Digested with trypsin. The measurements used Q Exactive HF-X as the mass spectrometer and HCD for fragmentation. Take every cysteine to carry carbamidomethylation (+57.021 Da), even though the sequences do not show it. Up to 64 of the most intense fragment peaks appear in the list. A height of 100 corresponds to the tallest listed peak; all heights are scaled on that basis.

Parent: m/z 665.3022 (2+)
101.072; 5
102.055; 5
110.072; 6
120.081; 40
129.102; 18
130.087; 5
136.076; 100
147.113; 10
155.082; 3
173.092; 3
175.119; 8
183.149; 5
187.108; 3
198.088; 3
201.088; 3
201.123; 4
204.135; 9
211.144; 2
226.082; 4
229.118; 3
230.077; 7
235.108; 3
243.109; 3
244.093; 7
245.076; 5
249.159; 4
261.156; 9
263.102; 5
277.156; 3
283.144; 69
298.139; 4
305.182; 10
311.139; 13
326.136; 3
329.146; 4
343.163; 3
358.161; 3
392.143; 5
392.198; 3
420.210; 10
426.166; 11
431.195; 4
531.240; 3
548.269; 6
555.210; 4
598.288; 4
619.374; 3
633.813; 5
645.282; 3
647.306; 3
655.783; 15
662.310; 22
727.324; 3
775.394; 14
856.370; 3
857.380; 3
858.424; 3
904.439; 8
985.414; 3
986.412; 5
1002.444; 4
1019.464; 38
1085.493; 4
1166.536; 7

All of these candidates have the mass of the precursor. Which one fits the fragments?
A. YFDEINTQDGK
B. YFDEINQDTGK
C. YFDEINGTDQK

The answer is B.

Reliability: almost certain, 99%
Peak annotations: 101.072 [Imm-Q] | 102.055 [Imm-E] | 120.081 [Imm-F] | 129.102 [y1-18] | 130.087 [y1-17] | 136.076 [Imm-Y] | 147.113 [y1] | 187.108 [y2-17] | 204.135 [y2] | 235.108 [int FD-28] | 243.109 [int NQ] | 244.093 [int QD] | 245.076 [int DE] | 263.102 [int FD] | 283.144 [a2] | 305.182 [y3] | 311.139 [b2] | 358.161 [int DEI] | 392.143 [int FDE] | 420.210 [y4] | 426.166 [b3] | 531.240 [y5-17] | 548.269 [y5] | 555.210 [b4] | 645.282 [y6-17] | 662.310 [y6] | 775.394 [y7] | 904.439 [y8] | 1002.444 [y9-17] | 1019.464 [y9] | 1166.536 [y10]